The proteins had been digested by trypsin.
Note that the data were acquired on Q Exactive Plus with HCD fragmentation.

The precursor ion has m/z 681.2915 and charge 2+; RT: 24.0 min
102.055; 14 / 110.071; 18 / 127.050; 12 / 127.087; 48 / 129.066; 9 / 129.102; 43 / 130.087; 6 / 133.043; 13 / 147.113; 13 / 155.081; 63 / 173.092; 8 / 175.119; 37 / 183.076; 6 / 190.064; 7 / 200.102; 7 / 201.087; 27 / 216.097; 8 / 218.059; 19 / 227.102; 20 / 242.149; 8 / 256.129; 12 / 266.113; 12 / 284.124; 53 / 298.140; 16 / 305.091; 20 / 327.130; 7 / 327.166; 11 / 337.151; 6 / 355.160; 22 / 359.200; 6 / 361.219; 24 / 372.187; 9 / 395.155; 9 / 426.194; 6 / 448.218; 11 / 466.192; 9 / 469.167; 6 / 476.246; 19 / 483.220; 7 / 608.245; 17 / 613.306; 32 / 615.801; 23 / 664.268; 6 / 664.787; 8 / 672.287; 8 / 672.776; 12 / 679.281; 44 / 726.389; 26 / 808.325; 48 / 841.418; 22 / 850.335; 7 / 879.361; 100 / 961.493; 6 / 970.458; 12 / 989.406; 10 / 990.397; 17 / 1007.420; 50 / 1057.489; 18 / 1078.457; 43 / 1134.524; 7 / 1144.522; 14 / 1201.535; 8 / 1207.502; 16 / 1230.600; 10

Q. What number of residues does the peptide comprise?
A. A total of 12 residues.

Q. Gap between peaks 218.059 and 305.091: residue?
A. Taking the difference yields 87.032, in agreement with serine (S), residue mass 87.032.

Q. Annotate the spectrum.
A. 175.119 [y(1)], 361.219 [y(3)], 476.246 [y(4)], 613.306 [y(5)], 726.389 [y(6)], 841.418 [y(7)], 970.458 [y(8)], 1057.489 [y(9)], 1144.522 [y(10)], 1201.535 [y(11)], 218.059 [b(2)], 305.091 [b(3)], 133.043 [a(1)], 190.064 [a(2)], 672.287 [precursor-H2O++], 672.776 [precursor-NH3++], 102.055 [imm(E)], 110.071 [imm(H)]

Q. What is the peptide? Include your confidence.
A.
1. C(+57.02)GSSEDLHDSVR | very high, 99%

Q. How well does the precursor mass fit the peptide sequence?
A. The error is +0.5 ppm, given a calculated m/z of 681.2911.

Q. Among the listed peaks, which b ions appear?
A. b2 and b3.

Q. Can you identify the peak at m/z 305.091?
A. The signal at m/z 305.091 is annotated b(3): the first 3 residues (CGS), charge 1+.

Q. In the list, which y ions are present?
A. y1, y3, y4, y5, y6, y7, y8, y9, y10 and y11.